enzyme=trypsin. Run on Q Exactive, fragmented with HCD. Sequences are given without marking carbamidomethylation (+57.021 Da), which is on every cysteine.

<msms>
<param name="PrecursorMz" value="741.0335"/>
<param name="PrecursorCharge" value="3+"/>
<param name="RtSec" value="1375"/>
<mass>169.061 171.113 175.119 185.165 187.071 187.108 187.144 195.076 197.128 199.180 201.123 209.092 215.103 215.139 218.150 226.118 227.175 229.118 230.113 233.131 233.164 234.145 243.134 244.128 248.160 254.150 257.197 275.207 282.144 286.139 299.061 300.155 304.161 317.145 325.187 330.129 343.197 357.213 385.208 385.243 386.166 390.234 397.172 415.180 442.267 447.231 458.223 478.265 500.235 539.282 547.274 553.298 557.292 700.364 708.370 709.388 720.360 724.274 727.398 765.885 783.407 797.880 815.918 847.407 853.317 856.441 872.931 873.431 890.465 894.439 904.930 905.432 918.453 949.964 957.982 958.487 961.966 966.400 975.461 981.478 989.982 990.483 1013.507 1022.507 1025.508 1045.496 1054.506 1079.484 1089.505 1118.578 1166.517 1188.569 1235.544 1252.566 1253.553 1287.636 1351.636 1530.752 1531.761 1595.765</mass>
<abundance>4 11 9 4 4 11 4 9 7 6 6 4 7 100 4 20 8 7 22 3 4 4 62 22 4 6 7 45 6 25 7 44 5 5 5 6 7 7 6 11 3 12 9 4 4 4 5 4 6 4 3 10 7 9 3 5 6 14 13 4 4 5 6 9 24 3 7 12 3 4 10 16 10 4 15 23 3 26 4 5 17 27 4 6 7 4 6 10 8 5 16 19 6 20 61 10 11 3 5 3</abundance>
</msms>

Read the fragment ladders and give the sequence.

At charge 3+, a precursor m/z of 741.0335 gives a neutral mass of 2220.079 Da.

From the C-terminus, the y series, with water plus one proton (19.018) as its origin:
y2 275.207: +256.189 = maybe K + K
y3 390.234: +115.027 = D
y4 553.298: +163.064 = Y
y5 700.364: +147.066 = F
y6 847.407: +147.043 = M(+15.99)
y7 975.461: +128.054 = Q
y8 1089.505: +114.044 = N
y9 1252.566: +163.061 = Y
y10 1351.636: +99.070 = V
Final y -> MH+: 869.45 = a gap of unknown composition

b ions: N-terminus first, starting mass one proton (1.007):
b2 243.134: +242.127 = a gap (could be E + L/I, or K + N, in either order)
b3 300.155: +57.021 = G

The complement of y 1351.636 lies 570.30 from b 300.155: a gap of unknown composition

Reading, N- to C-terminus: {242.127}G{570.30}VYNQM[Oxidation]FYD{256.189} (unresolved stretches are given as masses).

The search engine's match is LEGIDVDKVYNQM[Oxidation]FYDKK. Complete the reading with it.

LE accounts for the 242.127 gap (calc. 242.127).
IDVDK accounts for the 570.30 gap (calc. 570.301).
KK accounts for the 256.189 gap (calc. 256.190).
Its calculated mass is 2220.077 Da, and the precursor gives 2220.079.

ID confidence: very high, 99%
Peak annotations: 275.207 is y2 | 390.234 is y3 | 553.298 is y4 | 700.364 is y5 | 847.407 is y6 | 975.461 is y7 | 1089.505 is y8 | 1252.566 is y9 | 1351.636 is y10 | 797.880 is y12^2 | 904.930 is y14^2 | 989.982 is y16^2 | 1054.506 is y17^2 | 243.134 is b2 | 300.155 is b3 | 257.197 is y2-H2O | 187.108 is y3-NH3^2 | 783.407 is y6-CH4SO | 1025.508 is y8-CH4SO | 1188.569 is y9-CH4SO | 1235.544 is y9-NH3 | 1287.636 is y10-CH4SO | 1530.752 is y12-CH4SO | 765.885 is y12-CH4SO^2 | 872.931 is y14-CH4SO^2 | 957.982 is y16-CH4SO^2 | 1022.507 is y17-CH4SO^2 | 1045.496 is y17-H2O^2 | 282.144 is b3-H2O | 215.139 is a2 | 286.139 is int. GID | 330.129 is int. DVD | 343.197 is int. VDK | 385.208 is int. GIDV | 415.180 is int. EGID | 442.267 is int. VDKV | 458.223 is int. DVDK | 873.431 is y14-CH4SO^2 isotope | 905.432 is y14^2 isotope | 958.487 is y16-CH4SO^2 isotope | 990.483 is y16^2 isotope | 1531.761 is y12-CH4SO isotope